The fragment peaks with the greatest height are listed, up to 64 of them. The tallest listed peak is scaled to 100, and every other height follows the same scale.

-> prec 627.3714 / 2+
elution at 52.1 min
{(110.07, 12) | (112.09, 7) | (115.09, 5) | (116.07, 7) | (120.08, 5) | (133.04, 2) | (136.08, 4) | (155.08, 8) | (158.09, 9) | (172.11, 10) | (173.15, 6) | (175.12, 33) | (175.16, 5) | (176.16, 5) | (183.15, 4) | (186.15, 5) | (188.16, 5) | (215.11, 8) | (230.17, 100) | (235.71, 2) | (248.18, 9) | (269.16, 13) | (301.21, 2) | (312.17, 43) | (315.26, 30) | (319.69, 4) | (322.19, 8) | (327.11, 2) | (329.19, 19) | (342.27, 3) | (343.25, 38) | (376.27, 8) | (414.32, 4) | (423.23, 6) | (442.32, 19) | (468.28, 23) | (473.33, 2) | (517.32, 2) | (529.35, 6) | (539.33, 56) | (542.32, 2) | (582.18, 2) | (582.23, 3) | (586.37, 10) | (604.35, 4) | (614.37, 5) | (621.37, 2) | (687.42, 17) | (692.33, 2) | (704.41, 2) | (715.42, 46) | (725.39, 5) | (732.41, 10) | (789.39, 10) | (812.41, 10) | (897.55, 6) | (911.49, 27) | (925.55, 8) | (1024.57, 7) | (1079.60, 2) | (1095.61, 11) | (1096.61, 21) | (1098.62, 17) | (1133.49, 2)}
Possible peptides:
- [TMT6plex]-IVSGEPLPGR (99%)
Mods: a TMT 6/10/11-plex tag on the N-terminus | Elemental formula: C53[13C]4H97N14[15N]O16 | Error: -4.8 ppm | Backbone bonds with an ion: 7 of 9 | Protein: La-related protein 7 (Larp7, Q05CL8) | Order not shown by the fragments: P6-L7, P8-G9
Assignments: 112.09 [imm R-NH3], 155.08 [internal PG], 158.09 [y(1)-NH3], 175.12 [y(1)], 215.11 [y(2)-NH3], 230.17 [intact tag], 312.17 [y(3)-NH3], 315.26 [a(1)], 329.19 [y(3)], 343.25 [b(1)], 414.32 [a(2)], 442.32 [b(2)], 529.35 [b(3)], 539.33 [y(5)], 586.37 [b(4)], 687.42 [a(5)], 715.42 [b(5)], 725.39 [y(7)], 911.49 [y(9)], 925.55 [b(7)]

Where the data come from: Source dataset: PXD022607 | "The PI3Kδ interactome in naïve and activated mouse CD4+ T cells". Sample source (organism): Mus musculus. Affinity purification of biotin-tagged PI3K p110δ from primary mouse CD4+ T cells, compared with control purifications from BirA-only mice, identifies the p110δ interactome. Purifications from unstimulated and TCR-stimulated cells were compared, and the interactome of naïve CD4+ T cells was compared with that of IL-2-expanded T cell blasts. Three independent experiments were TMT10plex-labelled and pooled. Sample details: material: CD4+ T cell blasts; extract: streptavidin affinity purification; mixed: p110δ-AviTag vs control pull-down, unstimulated vs TCR-stimulated. The digesting enzyme was trypsin. The instrument was Q Exactive Plus, and the fragmentation method was HCD.